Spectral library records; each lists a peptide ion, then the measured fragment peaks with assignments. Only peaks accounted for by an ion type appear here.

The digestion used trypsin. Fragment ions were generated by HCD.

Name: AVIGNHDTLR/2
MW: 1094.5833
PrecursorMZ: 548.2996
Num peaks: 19
110.071 69 imm(H)
143.118 90 a2
171.113 42 b2
175.119 43 y1
285.156 8 IGN internal
321.173 19 y5(2+)
378.194 8 y6(2+)
389.252 17 y3
398.189 19 y7-NH3(2+)
406.704 41 y7(2+)
454.733 14 y8-NH3(2+)
463.246 53 y8(2+)
504.278 23 y4
641.337 23 y5
755.379 10 y6
795.375 11 y7-NH3
812.401 100 y7
908.462 8 y8-NH3
925.486 72 y8
Confidence in the match: 0.99

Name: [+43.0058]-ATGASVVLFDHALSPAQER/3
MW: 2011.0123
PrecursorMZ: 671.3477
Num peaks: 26
101.071 48 imm(Q)
110.071 100 imm(H)
115.050 79 b1
120.081 84 imm(F)
159.077 88 TG internal
175.119 72 y1
187.108 35 SV internal
198.088 36 b2-H2O
201.123 65 LS internal
216.098 36 b2
255.109 79 b3-H2O
273.119 43 b3
286.176 31 SVV internal
504.765 30 y9(2+)
600.310 66 y5
687.343 87 y6
692.355 55 y12(2+)
741.888 68 y13(2+)
800.427 87 y7
834.940 53 y15(2+)
871.464 96 y8
898.969 36 y17(2+)
1008.523 67 y9
1123.548 55 y10
1270.619 58 y11
1383.705 34 y12
Confidence in the match: 0.85

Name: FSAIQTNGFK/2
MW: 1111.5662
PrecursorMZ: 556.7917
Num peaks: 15
120.081 100 imm(F)
129.102 22 y1-H2O
130.086 8 y1-NH3
147.113 17 y1
207.113 23 a2
217.098 27 b2-H2O
235.108 10 b2
288.135 23 b3-H2O
465.247 8 y4
566.294 16 y5
677.327 17 y6-NH3
694.352 19 y6
807.437 14 y7
878.477 18 y8
965.507 19 y9
Confidence in the match: 0.99